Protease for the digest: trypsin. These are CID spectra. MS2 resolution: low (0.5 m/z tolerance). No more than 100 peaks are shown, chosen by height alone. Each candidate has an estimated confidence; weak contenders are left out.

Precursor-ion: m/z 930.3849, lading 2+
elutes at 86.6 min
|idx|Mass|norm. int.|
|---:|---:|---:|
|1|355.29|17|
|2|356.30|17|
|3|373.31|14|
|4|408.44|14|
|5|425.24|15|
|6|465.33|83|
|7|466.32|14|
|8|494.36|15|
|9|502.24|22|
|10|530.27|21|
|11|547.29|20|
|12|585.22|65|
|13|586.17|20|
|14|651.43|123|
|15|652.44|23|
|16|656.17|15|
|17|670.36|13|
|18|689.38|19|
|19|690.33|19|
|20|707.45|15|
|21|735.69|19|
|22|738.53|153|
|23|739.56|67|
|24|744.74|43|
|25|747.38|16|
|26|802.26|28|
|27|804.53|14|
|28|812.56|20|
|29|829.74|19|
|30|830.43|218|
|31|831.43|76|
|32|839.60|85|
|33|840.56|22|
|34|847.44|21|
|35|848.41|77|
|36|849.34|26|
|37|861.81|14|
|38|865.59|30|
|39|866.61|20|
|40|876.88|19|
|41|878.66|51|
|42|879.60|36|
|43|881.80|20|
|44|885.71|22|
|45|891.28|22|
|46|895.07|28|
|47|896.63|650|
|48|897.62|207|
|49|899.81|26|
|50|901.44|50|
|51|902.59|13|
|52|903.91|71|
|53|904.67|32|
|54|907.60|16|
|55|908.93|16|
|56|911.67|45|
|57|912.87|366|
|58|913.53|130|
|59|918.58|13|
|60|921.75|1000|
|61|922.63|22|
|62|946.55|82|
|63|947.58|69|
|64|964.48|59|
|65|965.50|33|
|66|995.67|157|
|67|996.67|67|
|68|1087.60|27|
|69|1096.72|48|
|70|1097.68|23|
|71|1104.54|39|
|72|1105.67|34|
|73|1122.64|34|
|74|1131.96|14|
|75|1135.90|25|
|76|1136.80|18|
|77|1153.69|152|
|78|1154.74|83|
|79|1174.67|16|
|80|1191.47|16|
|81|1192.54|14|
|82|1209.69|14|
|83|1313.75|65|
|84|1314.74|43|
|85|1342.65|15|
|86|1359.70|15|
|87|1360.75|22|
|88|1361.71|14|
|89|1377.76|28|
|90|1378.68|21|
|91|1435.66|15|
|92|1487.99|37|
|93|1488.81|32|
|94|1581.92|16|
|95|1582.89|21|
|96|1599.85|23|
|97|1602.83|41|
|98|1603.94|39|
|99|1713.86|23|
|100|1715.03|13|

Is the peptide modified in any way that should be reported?
Yes. Modification(s): propionamide on C4 and carbamidomethylation on C5.

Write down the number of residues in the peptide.
The peptide has 16 residues.

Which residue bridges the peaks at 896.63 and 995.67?
The spacing comes out at 99.04. That corresponds to valine (V), residue mass 99.07.

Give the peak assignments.
- 465.33: y4
- 651.43: y5
- 738.53: y6
- 839.60: y7
- 896.63: y8
- 995.67: y9
- 1096.72: y10
- 1153.69: y11
- 1313.75: y12
- 1602.83: y14
- 547.29: b4
- 964.48: b8
- 1122.64: b10
- 1599.85: b14
- 878.66: y8-H2O
- 530.27: b4-NH3
- 847.44: b7-H2O
- 848.41: b7-NH3
- 946.55: b8-H2O
- 1104.54: b10-H2O
- 1377.76: b12-H2O
- 921.75: p-H2O^2+
- 466.32: y4 M+1
- 652.44: y5 M+1
- 739.56: y6 M+1
- 840.56: y7 M+1
- 849.34: b7-NH3 M+1
- 897.62: y8 M+1
- 965.50: b8 M+1
- 996.67: y9 M+1
- 1097.68: y10 M+1
- 1154.74: y11 M+1
- 1314.74: y12 M+1
- 1603.94: y14 M+1

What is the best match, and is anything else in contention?
QEDC[+71.0371]C[+57.0215]GTVGTSWGFNK - good